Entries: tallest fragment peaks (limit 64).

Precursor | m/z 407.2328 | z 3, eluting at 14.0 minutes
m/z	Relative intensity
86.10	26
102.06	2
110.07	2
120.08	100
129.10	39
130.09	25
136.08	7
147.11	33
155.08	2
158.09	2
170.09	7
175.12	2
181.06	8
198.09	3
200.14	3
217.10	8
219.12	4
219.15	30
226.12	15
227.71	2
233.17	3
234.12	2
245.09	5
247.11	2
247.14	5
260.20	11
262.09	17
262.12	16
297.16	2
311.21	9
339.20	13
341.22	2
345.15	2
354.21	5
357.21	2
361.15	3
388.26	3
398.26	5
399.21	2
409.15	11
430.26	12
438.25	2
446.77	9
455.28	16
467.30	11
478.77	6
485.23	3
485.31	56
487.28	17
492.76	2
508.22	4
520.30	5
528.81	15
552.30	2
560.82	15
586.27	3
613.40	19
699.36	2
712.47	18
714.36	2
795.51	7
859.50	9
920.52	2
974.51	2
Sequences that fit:
#1 VFNM(+15.99)VKPGALK, probability 99%
Modified residues: oxidation on M4
Elemental formula: C56H94N14O14S
Calculated mass: 1218.6795 Da
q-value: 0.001
Explained peaks:
mz,ion
86.10,immonium L/I
120.08,immonium F
129.10,y1-H2O+
130.09,y1-NH3+
147.11,y1+
155.08,int(PG)
219.12,int(M(+15.99)V-CO)
219.15,a2+
226.12,int(PGA)
234.12,int(FN-CO)
247.11,int(M(+15.99)V)
247.14,b2+
260.20,y2+
262.09,int(NM(+15.99))
262.12,int(FN)
339.20,int(PGAL)
354.21,int(KPGA)
388.26,y4+
398.26,y8-CH4SO++
409.15,int(FNM(+15.99))
430.26,y8++
455.28,y9-CH4SO++
478.77,y9-NH3++
485.31,y5+
487.28,y9++
508.22,b4+
528.81,y10-CH4SO++
552.30,y10-NH3++
560.82,y10++
613.40,y6+
712.47,y7+
795.51,y8-CH4SO+
859.50,y8+

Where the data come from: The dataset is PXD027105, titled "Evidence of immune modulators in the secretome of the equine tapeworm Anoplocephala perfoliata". Sample conditions: organism: Anoplocephala perfoliata; material: excretory-secretory products (culture supernatant of adult worms); medium: supplemented DMEM; time: 5 h in vitro maintenance. The sample was digested using trypsin. Analysis was carried out on Q Exactive HF.